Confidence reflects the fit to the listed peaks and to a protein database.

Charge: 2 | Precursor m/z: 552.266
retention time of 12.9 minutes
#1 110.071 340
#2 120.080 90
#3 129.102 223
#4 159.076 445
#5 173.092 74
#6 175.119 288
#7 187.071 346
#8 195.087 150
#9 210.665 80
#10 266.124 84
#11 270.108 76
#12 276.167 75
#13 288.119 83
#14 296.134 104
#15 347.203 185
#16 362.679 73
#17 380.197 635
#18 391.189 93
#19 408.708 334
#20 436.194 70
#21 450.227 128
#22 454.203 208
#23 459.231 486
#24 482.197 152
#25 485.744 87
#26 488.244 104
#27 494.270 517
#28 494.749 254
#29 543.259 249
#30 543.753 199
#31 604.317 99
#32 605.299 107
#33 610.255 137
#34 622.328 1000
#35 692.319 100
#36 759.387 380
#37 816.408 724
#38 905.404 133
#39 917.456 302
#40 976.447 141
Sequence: DATGHQFATR
Confidence in the match: near certain, 99%
Other possibilities: n/a
Elemental formula: C46H70N16O16; Monoisotopic mass: 1102.5156 Da; Intensity explained: 89%; Neutral mass: 1102.517 Da
What each peak is: y1 at 175.119; y2 at 276.167; y3 at 347.203; y4 at 494.270; y5 at 622.328; y6 at 759.387; y6++ at 380.197; y7 at 816.408; y7++ at 408.708; y8 at 917.456; y8++ at 459.231; y9++ at 494.749; b2 at 187.071; b3 at 288.119; b5 at 482.197; b6 at 610.255; y5-H2O at 604.317; y5-NH3 at 605.299; y8-H2O++ at 450.227; y9-H2O++ at 485.744; b3-H2O at 270.108; a2 at 159.076; a5 at 454.203; parent-H2O++ at 543.259; parent-NH3++ at 543.753; internal AT at 173.092; internal GH at 195.087; internal HQ at 266.124; internal TGH at 296.134; Imm-H at 110.071; Imm-F at 120.080

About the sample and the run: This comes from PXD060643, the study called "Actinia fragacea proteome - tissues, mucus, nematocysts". The specimen is from Actinia fragacea. Experimental condition: material: nematocysts; extract: SDT buffer protein extract, trypsin digest. enzyme=trypsin. Spectrometer: Q Exactive HF.